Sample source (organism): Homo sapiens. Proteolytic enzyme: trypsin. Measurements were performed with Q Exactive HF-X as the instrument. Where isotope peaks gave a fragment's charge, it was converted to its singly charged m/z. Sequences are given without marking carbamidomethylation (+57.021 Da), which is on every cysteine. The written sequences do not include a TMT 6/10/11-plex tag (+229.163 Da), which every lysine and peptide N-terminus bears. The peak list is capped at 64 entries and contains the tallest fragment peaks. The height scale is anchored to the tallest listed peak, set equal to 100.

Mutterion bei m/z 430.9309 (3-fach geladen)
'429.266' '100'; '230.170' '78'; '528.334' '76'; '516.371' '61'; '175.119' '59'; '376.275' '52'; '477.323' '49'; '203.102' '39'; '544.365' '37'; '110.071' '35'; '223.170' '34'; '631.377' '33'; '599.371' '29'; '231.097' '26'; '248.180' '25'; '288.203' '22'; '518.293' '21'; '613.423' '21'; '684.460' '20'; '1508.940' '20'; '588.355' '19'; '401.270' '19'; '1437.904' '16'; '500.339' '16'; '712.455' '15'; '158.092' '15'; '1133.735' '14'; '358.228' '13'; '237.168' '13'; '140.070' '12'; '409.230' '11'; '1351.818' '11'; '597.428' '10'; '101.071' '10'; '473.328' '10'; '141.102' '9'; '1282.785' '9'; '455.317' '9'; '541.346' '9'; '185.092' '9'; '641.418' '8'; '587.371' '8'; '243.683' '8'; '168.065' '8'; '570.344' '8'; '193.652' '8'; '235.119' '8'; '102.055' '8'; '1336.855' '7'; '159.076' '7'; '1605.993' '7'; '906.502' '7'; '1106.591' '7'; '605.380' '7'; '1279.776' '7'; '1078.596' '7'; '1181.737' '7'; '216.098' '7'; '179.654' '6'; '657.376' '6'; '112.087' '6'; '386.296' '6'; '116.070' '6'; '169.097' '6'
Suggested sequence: AGAVASQTK
Confidence in the match: 99%
Alternative assignments: -
Error: -0.0 ppm
Matched intensity: 38%
Protein's organism: Homo sapiens
Neutral mass: 1289.771 Da
Residues whose order the peaks leave open: A1-G2
Interpreted peaks: 429.266 [b3], 230.170 [whole tag], 528.334 [b4], 376.275 [y1], 477.323 [y2], 599.371 [b5], 588.355 [y3-NH3], 401.270 [a3], 500.339 [a4], 358.228 [b2], 101.071 [Imm-Q], 587.371 [y3-H2O], 605.380 [y3]